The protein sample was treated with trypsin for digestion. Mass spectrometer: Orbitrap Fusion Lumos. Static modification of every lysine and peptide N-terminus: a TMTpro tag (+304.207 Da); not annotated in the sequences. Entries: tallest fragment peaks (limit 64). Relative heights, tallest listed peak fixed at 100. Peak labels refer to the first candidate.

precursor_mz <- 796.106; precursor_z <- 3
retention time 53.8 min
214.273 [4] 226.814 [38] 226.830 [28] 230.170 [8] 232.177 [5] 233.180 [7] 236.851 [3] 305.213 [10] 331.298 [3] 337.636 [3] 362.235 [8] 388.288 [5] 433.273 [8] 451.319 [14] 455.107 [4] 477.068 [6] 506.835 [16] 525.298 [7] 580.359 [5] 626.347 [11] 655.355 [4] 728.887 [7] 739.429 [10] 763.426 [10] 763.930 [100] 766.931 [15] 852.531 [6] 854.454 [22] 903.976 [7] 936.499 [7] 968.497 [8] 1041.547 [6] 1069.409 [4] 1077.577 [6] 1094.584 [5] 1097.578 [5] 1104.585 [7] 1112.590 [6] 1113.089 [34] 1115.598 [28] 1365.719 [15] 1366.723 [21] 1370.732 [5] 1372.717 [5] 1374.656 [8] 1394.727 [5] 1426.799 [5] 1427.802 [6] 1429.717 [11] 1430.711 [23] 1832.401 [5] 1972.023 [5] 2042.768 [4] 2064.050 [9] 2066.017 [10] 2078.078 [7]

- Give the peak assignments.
  854.45  b5
506.84  y3^2+
766.93  y7^2+
451.32  y1
626.35  b3
739.43  b4
305.21  whole tag
968.50  b6
1374.66  b9
362.24  b1
525.30  b2
903.98  b10^2+
580.36  y2

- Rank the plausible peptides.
  GYTIN[+0.9840]NYQDKEK 99%

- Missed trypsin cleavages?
  1, on the C-terminal side of K10.

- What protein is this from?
  Membrane protein insertase YidC (yidC, Q6MGL3), residues 106 to 117.

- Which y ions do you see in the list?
  y1, y2, y3 and y7.

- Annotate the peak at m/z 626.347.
  Ion: b3. m/z: 626.347. Corresponds to the first 3 residues (GYT), charge 1+.